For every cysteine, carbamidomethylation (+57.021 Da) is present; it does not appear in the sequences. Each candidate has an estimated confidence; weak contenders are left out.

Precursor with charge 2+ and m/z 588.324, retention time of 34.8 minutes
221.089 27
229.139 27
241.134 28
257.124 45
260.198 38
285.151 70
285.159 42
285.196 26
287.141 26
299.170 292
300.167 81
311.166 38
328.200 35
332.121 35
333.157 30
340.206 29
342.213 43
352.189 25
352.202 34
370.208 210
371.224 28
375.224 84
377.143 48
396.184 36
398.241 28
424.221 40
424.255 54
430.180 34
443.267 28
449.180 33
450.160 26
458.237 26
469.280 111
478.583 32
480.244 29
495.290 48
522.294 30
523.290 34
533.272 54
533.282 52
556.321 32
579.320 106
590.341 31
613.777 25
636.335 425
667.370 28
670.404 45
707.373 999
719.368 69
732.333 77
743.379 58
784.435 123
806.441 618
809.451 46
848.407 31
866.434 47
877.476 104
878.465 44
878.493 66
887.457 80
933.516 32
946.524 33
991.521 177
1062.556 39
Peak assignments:
- y2, 260.198
- y3, 375.224
- y4, 522.294
- y5, 579.320
- y6, 636.335
- y7, 707.373
- y8, 806.441
- y9, 877.476
- y10, 991.521
- y11, 1062.556
- b3, 299.170
- b4, 370.208
- b5, 469.280
- b4-H2O, 352.202
- b6-NH3, 523.290
- a4, 342.213
- internal ANA, 257.124
- internal AGGF, 333.157
- internal GGFD, 377.143
Sequence: LANAVAGGFDLK
Conf.: 99%
Mods: none
Formula: C53H86N14O16
Intensity explained: 65%
Protein: Low-specificity L-threonine aldolase (CCNA_03190, A0A0H3CBP0)
Residues: 181-192
Precursor neutral mass: 1174.633 Da
Residues whose order the peaks leave open: L11-K12

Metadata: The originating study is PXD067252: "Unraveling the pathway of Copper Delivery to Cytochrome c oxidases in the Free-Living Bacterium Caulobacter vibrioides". The sample was taken from Caulobacter vibrioides NA1000. Proteins were subjected to digestion with trypsin. The instrument in this experiment was timsTOF Pro.